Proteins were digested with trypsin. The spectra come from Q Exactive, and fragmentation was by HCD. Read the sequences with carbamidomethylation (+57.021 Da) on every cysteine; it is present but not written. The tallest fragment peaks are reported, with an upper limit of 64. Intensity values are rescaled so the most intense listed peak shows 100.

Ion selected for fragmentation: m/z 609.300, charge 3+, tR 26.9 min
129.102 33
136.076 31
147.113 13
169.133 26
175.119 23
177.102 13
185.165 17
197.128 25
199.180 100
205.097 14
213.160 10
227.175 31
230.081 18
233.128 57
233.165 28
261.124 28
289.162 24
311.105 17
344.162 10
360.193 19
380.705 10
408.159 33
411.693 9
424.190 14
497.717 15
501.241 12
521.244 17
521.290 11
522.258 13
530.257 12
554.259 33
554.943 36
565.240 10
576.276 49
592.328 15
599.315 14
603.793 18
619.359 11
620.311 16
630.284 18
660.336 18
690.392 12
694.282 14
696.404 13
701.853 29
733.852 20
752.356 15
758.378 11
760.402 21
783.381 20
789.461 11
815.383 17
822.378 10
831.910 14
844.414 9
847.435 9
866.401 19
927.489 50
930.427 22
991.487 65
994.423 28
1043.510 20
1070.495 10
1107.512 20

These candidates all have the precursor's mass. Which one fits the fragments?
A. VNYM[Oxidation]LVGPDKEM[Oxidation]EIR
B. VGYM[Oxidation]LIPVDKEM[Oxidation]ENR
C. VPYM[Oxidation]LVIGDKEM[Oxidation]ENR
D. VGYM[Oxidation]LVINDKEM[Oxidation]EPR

Chosen: C (VPYM[Oxidation]LVIGDKEM[Oxidation]ENR). b and y ion matches: 1 for A, 6 for B, 17 for C and 1 for D.

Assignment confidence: secure
Fragment ions: 175.119 = y1 +R, 289.162 = y2 +N, 565.240 = y4 +M[Oxidation]E, 694.282 = y5 +E, 822.378 = y6 +K, 411.693 = y6(2+), 994.423 = y8 +GD, 497.717 = y8(2+), 1107.512 = y9 +I, 554.259 = y9(2+), 603.793 = y10(2+) +V, 660.336 = y11(2+) +L, 733.852 = y12(2+) +M[Oxidation], 815.383 = y13(2+) +Y, 576.276 = y14(3+) +P, 197.128 = b2 +VP, 360.193 = b3 +Y, 620.311 = b5 +M[Oxidation]L, 501.241 = y4-CH4SO, 630.284 = y5-CH4SO, 758.378 = y6-CH4SO, 930.427 = y8-CH4SO, 1043.510 = y9-CH4SO, 522.258 = y9-CH4SO(2+), 701.853 = y12-CH4SO(2+), 783.381 = y13-CH4SO(2+), 169.133 = a2, 408.159 = internal PYM[Oxidation], 424.190 = internal YM[Oxidation]L, 521.244 = internal PYM[Oxidation]L, 136.076 = Y immonium